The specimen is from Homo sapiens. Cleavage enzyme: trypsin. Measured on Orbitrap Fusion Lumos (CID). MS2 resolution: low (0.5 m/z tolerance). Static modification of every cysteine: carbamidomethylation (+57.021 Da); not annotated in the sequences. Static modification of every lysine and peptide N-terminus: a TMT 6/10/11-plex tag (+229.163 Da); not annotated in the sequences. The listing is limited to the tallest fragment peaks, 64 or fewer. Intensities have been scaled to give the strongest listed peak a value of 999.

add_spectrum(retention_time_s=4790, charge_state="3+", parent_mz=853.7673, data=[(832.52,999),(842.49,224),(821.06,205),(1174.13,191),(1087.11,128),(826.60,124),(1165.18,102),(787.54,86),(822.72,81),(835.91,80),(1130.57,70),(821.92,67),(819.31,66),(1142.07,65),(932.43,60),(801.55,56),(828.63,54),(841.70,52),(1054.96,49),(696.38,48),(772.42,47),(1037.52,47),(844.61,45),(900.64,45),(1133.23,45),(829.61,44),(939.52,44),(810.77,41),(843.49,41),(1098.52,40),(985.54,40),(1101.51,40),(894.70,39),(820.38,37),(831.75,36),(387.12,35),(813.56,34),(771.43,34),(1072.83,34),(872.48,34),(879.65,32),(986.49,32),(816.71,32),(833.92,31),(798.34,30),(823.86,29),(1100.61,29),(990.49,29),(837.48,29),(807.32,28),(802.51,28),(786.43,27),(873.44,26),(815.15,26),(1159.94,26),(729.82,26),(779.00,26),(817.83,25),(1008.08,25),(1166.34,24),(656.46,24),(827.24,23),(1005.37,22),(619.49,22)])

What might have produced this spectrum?
WELNAM[+15.9949]TTNSNISRPIVSSHG (99%)

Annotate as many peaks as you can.
m/z 387.12: y4+
m/z 696.38: y7+
m/z 772.42: b4+
m/z 826.60: b5-NH3+
m/z 939.52: y9+
m/z 990.49: b6+
m/z 1008.08: y19++
m/z 1087.11: b17++
m/z 1165.18: b19-H2O++
m/z 1174.13: b19++

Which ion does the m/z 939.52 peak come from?
The annotation at m/z 939.52 is y9+, which stands for the last 9 residues (SRPIVSSHG), charge 1+.

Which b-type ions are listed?
b4, b6, b17 and b19.